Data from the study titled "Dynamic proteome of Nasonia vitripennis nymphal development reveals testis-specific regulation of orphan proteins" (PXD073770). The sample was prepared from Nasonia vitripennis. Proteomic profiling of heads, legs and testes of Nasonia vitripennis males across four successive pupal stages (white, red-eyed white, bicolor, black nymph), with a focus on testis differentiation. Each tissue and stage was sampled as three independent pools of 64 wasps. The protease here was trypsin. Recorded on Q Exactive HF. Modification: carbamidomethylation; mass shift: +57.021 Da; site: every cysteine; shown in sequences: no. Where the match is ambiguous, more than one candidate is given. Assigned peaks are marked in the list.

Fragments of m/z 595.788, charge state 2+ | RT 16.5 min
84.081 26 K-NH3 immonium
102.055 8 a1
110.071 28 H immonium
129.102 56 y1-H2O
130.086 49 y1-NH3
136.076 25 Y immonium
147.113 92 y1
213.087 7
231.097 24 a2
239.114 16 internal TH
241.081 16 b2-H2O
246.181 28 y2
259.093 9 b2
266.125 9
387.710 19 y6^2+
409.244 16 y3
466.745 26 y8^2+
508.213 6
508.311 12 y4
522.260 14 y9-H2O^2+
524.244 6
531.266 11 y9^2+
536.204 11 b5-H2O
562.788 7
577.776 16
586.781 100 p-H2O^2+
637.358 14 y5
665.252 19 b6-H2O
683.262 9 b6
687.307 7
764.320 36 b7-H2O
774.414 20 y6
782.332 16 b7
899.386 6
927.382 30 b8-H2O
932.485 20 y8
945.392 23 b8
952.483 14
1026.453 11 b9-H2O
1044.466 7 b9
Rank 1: EEGTHEVYVK, 99%
Modified residues: none
Chemical formula: C52H79N13O19
Calculated monoisotopic mass: 1189.5615 Da
Share of listed intensity explained: 91%
Bond coverage: 8 of 9
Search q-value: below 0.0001
Precursor neutral mass: 1189.561 Da
Order not shown by the fragments: G3-T4